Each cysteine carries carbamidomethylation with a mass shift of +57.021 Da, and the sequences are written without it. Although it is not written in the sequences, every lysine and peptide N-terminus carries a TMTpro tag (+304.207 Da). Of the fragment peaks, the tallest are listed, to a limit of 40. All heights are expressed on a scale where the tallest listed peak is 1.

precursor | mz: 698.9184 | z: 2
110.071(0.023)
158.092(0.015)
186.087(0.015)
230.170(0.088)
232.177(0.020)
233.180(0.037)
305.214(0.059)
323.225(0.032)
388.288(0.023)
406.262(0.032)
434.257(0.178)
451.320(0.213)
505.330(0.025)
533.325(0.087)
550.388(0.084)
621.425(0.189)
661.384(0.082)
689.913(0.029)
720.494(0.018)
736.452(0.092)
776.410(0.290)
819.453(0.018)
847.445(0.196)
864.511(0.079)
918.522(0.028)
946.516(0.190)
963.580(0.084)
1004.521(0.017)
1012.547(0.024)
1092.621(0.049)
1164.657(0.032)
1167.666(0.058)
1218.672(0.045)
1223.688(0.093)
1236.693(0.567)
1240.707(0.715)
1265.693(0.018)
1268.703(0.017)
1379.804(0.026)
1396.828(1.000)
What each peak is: 305.214 is tag ion, 406.262 is a1, 434.257 is b1, 451.320 is y1, 505.330 is a2, 533.325 is b2, 550.388 is y2, 621.425 is y3, 661.384 is b3, 689.913 is precursor-H2O++, 736.452 is y4, 776.410 is b4, 819.453 is a5, 847.445 is b5, 864.511 is y5, 918.522 is a6, 946.516 is b6, 963.580 is y6, 1396.828 is precursor
Likeliest peptide: EVQDAVK
Probability: 0.99
Mods: only the fixed ones; Formula: C49[13C]14H107N11[15N]4O19; Calculated monoisotopic mass: 1395.8219 Da; Bonds covered: 6 of 6; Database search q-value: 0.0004; Source protein: Adhesion G protein-coupled receptor B1 (Adgrb1, C0HL12); Protein positions: 1186-1192; Precursor neutral mass: 1395.822 Da; Order not shown by the fragments: none

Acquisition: Species of origin: Rattus norvegicus. Conditions of this sample: material: hippocampus; time: young adult (8 weeks old at start); tmt mix: ethanol gavage and water gavage rats; fraction: 18. Protease used: trypsin. Data acquired on Q Exactive HF.